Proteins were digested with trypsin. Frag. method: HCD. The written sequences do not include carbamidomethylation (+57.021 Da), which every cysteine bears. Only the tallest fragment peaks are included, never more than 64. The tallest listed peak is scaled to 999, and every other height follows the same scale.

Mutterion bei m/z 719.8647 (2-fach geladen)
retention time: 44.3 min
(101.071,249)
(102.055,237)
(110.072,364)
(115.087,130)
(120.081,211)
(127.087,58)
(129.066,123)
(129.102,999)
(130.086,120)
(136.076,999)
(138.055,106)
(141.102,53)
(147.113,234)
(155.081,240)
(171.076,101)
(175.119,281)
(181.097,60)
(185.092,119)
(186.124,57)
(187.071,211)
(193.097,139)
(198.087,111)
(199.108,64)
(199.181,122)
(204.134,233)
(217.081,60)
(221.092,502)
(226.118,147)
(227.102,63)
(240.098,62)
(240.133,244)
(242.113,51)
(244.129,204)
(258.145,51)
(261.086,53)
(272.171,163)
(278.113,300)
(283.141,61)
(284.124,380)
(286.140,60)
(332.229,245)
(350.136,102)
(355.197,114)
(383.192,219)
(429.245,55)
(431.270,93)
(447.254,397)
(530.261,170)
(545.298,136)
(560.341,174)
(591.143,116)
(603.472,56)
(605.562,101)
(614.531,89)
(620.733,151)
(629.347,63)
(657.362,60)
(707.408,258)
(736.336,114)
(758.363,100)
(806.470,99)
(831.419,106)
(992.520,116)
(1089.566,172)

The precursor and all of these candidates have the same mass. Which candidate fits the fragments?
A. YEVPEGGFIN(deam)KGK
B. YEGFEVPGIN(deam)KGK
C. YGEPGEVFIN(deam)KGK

Option C.

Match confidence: confident, 99%
Fragment matches: 102.055 (imm. E) | 120.081 (imm. F) | 129.102 (y1-18) | 130.086 (y1-17) | 136.076 (imm. Y) | 147.113 (y1) | 186.124 (y2-18) | 193.097 (a2) | 204.134 (y2) | 221.092 (b2) | 284.124 (int(GEP)) | 286.140 (int(GEV)) | 332.229 (y3) | 350.136 (b3) | 383.192 (int(PGEV)) | 429.245 (y4-18) | 447.254 (y4) | 530.261 (int(PGEVF)) | 545.298 (y10^2+) | 560.341 (y5) | 707.408 (y6) | 806.470 (y7)